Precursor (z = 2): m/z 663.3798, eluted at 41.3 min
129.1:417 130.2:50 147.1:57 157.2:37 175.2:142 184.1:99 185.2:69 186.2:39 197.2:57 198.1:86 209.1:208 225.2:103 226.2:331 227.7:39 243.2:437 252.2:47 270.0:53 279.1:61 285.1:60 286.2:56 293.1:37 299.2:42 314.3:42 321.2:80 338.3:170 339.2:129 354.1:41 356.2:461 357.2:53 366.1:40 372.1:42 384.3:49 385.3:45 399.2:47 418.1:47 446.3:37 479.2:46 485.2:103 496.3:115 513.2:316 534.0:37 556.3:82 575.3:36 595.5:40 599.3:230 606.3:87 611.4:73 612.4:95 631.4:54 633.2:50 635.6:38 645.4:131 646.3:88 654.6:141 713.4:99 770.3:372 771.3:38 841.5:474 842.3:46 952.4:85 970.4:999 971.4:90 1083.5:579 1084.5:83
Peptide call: NKIEAGTVPLQR
Estimated confidence: very high
Modifications: none
Monoisotopic mass: 1324.7463 Da
Precursor error: -0.9 ppm
Explained intensity: 66%
Order not shown by the fragments: P9-Q11
Ions assigned: 175.2 (y1), 513.2 (y4), 612.4 (y5), 713.4 (y6), 770.3 (y7), 841.5 (y8), 970.4 (y9), 1083.5 (y10), 606.3 (y11++), 243.2 (b2), 356.2 (b3), 485.2 (b4), 556.3 (b5), 157.2 (y1-H2O), 285.1 (y2-H2O), 399.2 (y3-NH3), 496.3 (y4-NH3), 952.4 (y9-H2O), 225.2 (b2-H2O), 226.2 (b2-NH3), 338.3 (b3-H2O), 654.6 (precursor-H2O++), 771.3 (y7 isotope), 842.3 (y8 isotope), 971.4 (y9 isotope), 1084.5 (y10 isotope)

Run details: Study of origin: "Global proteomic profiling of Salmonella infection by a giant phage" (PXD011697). The sample was obtained from Salmonella phage SPN3US. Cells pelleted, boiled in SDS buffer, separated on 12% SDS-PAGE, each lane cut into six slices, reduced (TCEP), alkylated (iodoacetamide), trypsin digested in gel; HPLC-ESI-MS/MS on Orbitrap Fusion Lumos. Recorded for this sample: material: cells; medium: M9CA medium with glucose. Proteins were proteolysed with trypsin. The instrument was Orbitrap Fusion Lumos. The fragment scans are low resolution (about ±0.5 m/z).